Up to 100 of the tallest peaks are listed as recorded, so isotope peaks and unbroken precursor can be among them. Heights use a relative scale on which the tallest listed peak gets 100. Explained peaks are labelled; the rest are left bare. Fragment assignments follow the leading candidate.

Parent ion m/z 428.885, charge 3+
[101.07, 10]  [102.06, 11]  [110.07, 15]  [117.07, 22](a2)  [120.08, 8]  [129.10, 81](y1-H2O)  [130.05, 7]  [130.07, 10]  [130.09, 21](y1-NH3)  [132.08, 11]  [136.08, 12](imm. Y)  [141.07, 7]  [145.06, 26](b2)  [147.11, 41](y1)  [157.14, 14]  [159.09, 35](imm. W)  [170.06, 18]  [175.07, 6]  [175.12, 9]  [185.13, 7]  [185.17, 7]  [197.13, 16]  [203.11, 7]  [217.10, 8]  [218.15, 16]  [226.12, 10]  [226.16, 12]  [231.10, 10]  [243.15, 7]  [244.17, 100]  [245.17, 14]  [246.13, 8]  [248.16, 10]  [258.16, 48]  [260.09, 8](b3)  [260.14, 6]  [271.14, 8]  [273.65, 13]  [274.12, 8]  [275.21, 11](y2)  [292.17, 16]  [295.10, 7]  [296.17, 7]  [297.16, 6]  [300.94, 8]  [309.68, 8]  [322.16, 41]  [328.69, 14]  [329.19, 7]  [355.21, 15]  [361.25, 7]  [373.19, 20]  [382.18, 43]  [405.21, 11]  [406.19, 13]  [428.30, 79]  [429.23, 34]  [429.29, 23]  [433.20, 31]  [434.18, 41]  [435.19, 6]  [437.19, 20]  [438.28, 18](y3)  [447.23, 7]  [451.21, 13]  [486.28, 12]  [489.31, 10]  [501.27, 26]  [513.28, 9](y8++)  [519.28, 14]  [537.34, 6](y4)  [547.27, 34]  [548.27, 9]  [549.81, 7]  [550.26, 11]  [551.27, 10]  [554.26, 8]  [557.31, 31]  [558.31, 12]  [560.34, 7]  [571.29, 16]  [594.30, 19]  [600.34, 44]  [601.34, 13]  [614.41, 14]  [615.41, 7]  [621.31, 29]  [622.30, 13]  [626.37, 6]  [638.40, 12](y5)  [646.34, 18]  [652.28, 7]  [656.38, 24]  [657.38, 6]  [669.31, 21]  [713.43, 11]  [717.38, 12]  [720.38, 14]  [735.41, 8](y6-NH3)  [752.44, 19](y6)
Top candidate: SGDSWNTVYKK
Confidence: 99%
Alternative assignments: none
Mods: none | Formula: C57H85N15O19 | Monoisotopic mass: 1283.6146 Da | Intensity explained: 19% | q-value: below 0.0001 | Order not shown by the fragments: S1-G2, S4-W5

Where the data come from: Proteins were cut into peptides with trypsin. The instrument in this experiment was Q Exactive HF-X; ions were fragmented by HCD.